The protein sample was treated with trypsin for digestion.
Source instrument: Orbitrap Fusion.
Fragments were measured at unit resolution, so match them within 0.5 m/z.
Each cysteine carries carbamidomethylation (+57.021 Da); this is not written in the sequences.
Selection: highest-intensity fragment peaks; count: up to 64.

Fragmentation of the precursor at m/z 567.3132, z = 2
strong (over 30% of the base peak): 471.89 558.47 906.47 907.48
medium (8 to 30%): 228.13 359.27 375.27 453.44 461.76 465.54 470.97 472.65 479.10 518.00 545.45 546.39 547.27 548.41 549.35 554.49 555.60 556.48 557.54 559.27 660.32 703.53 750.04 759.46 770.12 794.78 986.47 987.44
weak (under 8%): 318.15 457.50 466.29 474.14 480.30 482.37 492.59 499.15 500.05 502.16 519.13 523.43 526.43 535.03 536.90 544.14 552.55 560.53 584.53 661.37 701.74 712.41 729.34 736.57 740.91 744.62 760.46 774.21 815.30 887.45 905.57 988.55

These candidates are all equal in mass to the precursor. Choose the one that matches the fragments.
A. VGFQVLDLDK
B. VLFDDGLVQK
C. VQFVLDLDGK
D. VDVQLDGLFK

C
b and y ions with a match: 4 for A, 5 for B, 11 for C and 3 for D.

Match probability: 0.99
Ion assignments:
228.13  b2
375.27  b3
474.14  b4
518.00  y9^2+
547.27  y5
558.47  prec-H2O^2+
660.32  y6
661.37  y6 13C
759.46  y7
760.46  y7 13C
906.47  y8
907.48  y8 13C